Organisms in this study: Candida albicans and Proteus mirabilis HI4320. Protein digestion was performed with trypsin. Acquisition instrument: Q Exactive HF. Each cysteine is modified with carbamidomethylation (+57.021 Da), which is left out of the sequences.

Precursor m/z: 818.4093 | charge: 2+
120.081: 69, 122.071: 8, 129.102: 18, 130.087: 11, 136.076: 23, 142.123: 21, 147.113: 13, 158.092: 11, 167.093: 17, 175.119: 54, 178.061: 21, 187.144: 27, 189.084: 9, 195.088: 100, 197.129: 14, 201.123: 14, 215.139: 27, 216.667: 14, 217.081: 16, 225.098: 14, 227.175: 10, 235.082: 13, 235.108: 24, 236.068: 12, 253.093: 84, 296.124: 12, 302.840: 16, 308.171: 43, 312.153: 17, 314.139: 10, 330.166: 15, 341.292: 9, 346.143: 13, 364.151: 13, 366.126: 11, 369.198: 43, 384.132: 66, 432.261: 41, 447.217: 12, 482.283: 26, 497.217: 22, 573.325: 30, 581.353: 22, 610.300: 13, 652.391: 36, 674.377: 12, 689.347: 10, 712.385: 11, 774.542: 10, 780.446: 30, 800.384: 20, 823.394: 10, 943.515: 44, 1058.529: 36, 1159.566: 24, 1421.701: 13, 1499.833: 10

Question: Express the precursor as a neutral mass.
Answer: Mass (neutral) 1634.804 Da, computed as (m/z − 1.00728) × 2.

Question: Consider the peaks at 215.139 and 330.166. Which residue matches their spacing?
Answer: The residue mass of aspartate (D) is 115.027, which matches the gap of 115.027.

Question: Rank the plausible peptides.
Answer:
1. ITDFTDYQAVIGHR (99%)

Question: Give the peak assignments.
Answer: 175.119 (y1); 369.198 (y3); 482.283 (y4); 581.353 (y5); 652.391 (y6); 780.446 (y7); 943.515 (y8); 1058.529 (y9); 1159.566 (y10); 1421.701 (y12); 215.139 (b2); 330.166 (b3); 158.092 (y1-NH3); 197.129 (b2-H2O); 312.153 (b3-H2O); 187.144 (a2); 308.171 (int IGH); 364.151 (int TDF); 120.081 (imm(F)); 136.076 (imm(Y))

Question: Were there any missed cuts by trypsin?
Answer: Zero missed sites.